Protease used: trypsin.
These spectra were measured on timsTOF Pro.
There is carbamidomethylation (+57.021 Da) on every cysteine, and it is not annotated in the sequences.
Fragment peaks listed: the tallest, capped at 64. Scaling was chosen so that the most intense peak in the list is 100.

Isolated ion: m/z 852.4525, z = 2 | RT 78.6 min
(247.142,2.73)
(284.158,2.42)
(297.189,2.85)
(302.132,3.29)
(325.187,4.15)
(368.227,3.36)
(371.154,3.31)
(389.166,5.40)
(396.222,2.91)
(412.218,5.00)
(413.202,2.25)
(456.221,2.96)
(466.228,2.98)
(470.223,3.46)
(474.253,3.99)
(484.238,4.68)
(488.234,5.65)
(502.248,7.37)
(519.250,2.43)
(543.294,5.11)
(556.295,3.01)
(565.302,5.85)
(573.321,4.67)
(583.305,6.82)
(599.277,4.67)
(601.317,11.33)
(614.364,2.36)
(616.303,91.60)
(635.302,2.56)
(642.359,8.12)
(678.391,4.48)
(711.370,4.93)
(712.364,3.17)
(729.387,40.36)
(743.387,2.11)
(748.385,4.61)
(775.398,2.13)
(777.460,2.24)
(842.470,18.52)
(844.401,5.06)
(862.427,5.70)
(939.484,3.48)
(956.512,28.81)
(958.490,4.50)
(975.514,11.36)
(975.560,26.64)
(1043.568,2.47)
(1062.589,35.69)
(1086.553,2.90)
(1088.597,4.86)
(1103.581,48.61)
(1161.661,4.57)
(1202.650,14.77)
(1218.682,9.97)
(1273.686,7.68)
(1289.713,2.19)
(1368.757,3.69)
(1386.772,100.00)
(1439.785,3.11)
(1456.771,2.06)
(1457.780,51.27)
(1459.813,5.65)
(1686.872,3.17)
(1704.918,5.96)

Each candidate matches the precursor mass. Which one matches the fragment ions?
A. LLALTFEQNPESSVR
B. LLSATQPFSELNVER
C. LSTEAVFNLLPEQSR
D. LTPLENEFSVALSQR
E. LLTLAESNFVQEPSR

Answer: C
In terms of matched b and y ions, the counts are 0 for A, 0 for B, 14 for C, 0 for D and 4 for E.

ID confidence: confident
Ions assigned: b3-H2O at 284.158, internal TEA at 302.132, internal STEA at 389.166, b4-H2O at 413.202, a5 at 474.253, b5-H2O at 484.238, b5 at 502.248, y4 at 519.250, y9-H2O^2 at 543.294, a6 at 573.321, b6-H2O at 583.305, y5-NH3 at 599.277, b6 at 601.317, y5 at 616.303, y6-H2O at 711.370, y6-NH3 at 712.364, y6 at 729.387, y13-H2O^2 at 743.387, b7 at 748.385, y7 at 842.470, b8 at 862.427, y8-NH3 at 939.484, y8 at 956.512, b9-NH3 at 958.490, b9 at 975.514, y9-NH3 at 1086.553, b10 at 1088.597, y9 at 1103.581, y10 at 1202.650, y11 at 1273.686
Likely interfering peptide: VFAPAGVSPTVLNLYR, 2+, precursor 852.48. Ions: b2 at 247.142, b7 at 642.359, y5 at 678.391, y6 at 777.460, y8 at 975.560, y9 at 1062.589, y10 at 1161.661, y11 at 1218.682, y12 at 1289.713, y13 at 1386.772